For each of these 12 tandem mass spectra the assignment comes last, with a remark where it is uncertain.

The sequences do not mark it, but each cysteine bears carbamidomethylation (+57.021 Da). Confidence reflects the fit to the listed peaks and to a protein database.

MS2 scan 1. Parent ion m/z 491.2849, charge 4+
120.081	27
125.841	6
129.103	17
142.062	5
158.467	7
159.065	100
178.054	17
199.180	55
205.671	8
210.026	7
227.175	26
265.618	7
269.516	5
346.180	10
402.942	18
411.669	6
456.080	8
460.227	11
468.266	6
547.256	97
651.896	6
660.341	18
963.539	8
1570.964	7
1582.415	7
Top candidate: IIADKIKYPFLLSNGNR
Conf.: good
Formula: C91H148N24O24; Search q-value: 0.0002; Protein match: Aminopeptidase N (pepN, P04825); Position in protein: 145-161
Peaks accounted for: y5 547.256, a2 199.180, imm. F 120.081, b2 227.175, y6 660.341, y4 460.227, y3 346.180, y5-NH3++ 265.618, b11++ 651.896

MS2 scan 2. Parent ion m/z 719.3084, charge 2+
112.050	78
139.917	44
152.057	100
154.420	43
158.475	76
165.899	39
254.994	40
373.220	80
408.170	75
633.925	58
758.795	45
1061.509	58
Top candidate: M(ox)DNMQTEAQPTR
Conf.: tentative
Other candidates: MDNM(ox)QTEAQPTR, speculative
Positional isomers that this scan does not fully resolve.
Peaks accounted for (best match): y3 373.220, y9 1061.509

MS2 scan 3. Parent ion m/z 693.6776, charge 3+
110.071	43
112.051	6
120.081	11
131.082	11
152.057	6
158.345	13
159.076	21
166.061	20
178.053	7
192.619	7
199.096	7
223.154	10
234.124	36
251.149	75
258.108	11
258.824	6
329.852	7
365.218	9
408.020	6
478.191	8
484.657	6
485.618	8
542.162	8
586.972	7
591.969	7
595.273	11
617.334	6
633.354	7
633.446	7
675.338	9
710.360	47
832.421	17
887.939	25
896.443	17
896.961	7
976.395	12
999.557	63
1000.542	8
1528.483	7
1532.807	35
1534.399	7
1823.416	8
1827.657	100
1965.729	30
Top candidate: SAEQMLADYAPLNKVDSAR
Conf.: good
Formula: C88H143N25O31S; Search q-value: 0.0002; Protein match: Ribosomal RNA small subunit methyltransferase C (rsmC, Q8X510); Position in protein: 120-138
Peaks accounted for: y9 999.557, y13++ 710.360, y14 1532.807, y16-NH3++ 887.939, b2 159.076, y15++ 832.421, y16++ 896.443, a2 131.082, y11++ 617.334

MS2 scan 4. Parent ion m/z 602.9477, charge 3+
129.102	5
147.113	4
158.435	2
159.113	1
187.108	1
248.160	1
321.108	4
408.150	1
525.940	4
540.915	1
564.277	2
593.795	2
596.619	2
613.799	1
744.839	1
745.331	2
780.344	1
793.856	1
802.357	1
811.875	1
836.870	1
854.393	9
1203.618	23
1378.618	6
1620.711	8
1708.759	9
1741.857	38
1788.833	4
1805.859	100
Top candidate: VSNQQDDMTKNAQAEK
Conf.: good
Formula: C71H119N23O30S; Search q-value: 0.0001; Protein match: Translation initiation factor IF-2 (infB, P0A706); Position in protein: 158-173
Peaks accounted for: y15++ 854.393, y14 1620.711, y12 1378.618, y1-H2O 129.102, y1 147.113, y13-NH3++ 745.331, a2 159.113, y13-H2O++ 744.839, b2 187.108, y14+++ 540.915, y14-NH3++ 802.357

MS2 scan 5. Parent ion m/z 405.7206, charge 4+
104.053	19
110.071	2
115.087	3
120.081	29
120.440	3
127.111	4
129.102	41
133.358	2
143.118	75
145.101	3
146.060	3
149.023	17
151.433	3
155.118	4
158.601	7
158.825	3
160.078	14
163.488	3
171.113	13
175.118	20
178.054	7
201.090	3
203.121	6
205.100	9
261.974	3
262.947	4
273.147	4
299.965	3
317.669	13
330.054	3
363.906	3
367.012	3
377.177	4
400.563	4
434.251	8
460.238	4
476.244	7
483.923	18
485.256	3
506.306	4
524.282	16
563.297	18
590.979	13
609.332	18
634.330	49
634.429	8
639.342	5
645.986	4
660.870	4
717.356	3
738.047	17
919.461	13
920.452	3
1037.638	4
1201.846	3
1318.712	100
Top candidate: AVMTGLKDAVAEMKR
Conf.: firm
Formula: C68H122N20O21S2; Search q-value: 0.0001; Protein match: Pyridoxine 5'-phosphate synthase (pdxJ, P0A795); Position in protein: 222-236
Peaks accounted for: y12 1318.712, a2 143.118, y5 634.330, y1 175.118, imm. M 104.053, y11++ 609.332, y4 563.297, y13+++ 483.923, y9++ 524.282, y8 919.461, b2 171.113, y5++ 317.669, y3 434.251, y4-H2O++ 273.147, y8++ 460.238, b10-NH3++ 485.256

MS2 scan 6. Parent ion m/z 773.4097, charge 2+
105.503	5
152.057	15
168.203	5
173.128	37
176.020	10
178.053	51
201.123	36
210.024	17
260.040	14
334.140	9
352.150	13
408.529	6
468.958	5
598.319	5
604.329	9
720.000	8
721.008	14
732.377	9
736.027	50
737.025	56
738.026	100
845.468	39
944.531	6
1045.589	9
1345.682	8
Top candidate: SLEGNTVLQDTLQK
Conf.: good
Formula: C65H112N18O25; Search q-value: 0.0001; Protein match: Mechanosensitive channel MscK (mscK, P77338); Position in protein: 221-234
Peaks accounted for: y7 845.468, a2 173.128, b2 201.123, y5 604.329, y6 732.377, y9 1045.589, y12 1345.682, y8 944.531

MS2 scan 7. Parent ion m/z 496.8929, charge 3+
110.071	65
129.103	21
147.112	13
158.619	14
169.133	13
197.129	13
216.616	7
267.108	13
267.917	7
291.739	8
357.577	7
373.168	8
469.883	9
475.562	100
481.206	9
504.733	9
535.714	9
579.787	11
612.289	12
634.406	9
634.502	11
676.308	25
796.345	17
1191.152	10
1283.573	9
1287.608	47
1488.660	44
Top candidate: HEVDFPRDNGM(ox)R
Conf.: good
Formula: C61H93N21O21S; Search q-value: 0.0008; Protein match: L-serine dehydratase 1 (sdaA, P16095); Position in protein: 103-114
Peaks accounted for: p-CH4SO+++ 475.562, imm. H 110.071, y11-CH4SO 1287.608, p 1488.660, y11++ 676.308, b2 267.108, y8++ 504.733, b4 481.206

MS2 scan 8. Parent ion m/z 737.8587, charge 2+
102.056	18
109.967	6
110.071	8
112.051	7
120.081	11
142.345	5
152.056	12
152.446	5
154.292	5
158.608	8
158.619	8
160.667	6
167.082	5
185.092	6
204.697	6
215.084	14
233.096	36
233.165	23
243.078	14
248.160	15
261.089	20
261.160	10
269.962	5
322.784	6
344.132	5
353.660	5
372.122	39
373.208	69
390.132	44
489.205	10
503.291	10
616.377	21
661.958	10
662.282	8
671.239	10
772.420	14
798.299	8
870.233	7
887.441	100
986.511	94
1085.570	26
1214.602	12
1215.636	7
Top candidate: EMEVVDATVQPEK
Conf.: firm
Formula: C62H103N15O24S; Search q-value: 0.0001; Protein match: Uncharacterized lipoprotein YceB (yceB, P0AB26); Position in protein: 115-127
Peaks accounted for: y8 887.441, y9 986.511, y3 373.208, b3 390.132, b3-H2O 372.122, a2 233.096, y10 1085.570, b2 261.089, a1 102.056, y7 772.420, b2-H2O 243.078, y11 1214.602, b4 489.205

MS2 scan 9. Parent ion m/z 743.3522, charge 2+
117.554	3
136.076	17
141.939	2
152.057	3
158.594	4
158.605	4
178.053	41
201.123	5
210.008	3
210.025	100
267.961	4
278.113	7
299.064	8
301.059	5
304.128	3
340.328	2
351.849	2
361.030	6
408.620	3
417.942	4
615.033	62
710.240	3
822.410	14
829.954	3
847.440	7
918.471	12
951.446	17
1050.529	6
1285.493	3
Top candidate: ASYNVEGAFQASNK
Conf.: tentative
Peaks accounted for: y9 951.446, imm. Y 136.076, y8 822.410, y10 1050.529, b3-H2O 304.128

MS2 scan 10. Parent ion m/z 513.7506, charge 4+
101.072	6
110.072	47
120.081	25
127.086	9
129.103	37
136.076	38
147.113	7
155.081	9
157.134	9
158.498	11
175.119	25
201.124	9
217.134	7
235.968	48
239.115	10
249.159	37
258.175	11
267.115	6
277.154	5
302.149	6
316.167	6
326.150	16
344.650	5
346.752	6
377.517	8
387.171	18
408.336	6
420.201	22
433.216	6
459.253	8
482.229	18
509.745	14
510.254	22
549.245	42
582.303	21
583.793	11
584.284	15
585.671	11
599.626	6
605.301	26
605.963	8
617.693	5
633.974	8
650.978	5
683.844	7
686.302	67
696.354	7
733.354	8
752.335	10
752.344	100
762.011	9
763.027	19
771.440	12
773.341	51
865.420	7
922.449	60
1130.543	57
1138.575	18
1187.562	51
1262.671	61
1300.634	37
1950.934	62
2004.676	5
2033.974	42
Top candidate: THRNQDLGPFISHEMNR
Conf.: firm
Formula: C86H134N30O27S; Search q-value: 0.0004; Protein match: NADH-quinone oxidoreductase subunit G (nuoG, Q8XCX2); Position in protein: 134-150
Peaks accounted for: b6 752.344, y5 686.302, y16 1950.934, b8 922.449, y9 1130.543, y6 773.341, y10 1187.562, imm. H 110.072, y4 549.245, y11 1300.634, y15+++ 605.301, imm. F 120.081, y1 175.119, b9++ 510.254, y3 420.201, internal PFISH 582.303, y6++ 387.171, b10++ 583.793, b2 239.115, internal GP 155.081, internal IS 201.124, internal GP-CO 127.086, y9+++ 377.517, b12++ 683.844, b7 865.420, imm. Q 101.072, b7++ 433.216, internal GPF 302.149, y16+++ 650.978

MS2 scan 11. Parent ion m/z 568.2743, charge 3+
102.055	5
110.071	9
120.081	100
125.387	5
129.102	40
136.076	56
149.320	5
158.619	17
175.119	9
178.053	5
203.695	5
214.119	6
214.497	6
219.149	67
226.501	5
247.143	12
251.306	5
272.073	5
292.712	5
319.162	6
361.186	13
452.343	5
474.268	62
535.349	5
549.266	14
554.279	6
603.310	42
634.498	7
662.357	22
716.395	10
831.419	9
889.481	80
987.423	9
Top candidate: YDFKGNFDLEGLER
Conf.: good
Formula: C77H111N19O25; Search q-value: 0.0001; Protein match: Tryptophanase (tnaA, Q8XB34); Position in protein: 165-178
Peaks accounted for: imm. F 120.081, y4 474.268, imm. Y 136.076, y5 603.310, y6 716.395, y7 831.419, y1 175.119, b8 987.423, imm. E 102.055

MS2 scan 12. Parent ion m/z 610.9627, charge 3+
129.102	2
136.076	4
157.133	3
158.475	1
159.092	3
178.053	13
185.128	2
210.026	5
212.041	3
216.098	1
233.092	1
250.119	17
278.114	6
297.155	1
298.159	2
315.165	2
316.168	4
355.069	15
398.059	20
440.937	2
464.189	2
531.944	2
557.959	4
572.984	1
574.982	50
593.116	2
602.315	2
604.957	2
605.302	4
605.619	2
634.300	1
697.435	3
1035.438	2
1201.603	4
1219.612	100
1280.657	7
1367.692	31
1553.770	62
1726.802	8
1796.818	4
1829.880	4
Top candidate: NYWSALDSDKKNSFR
Conf.: tentative
Peaks accounted for: y13 1553.770, y12 1367.692, a2 250.119, y11 1280.657, b2 278.114, imm. Y 136.076, imm. W 159.092, b3 464.189, p-H2O+++ 604.957

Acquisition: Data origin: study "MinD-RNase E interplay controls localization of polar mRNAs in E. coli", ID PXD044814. Taxon: Escherichia coli. Digested with trypsin. Instrument of acquisition: Q Exactive Plus. Multiply charged fragments may be listed at their singly charged m/z, since the data were charge-deconvoluted.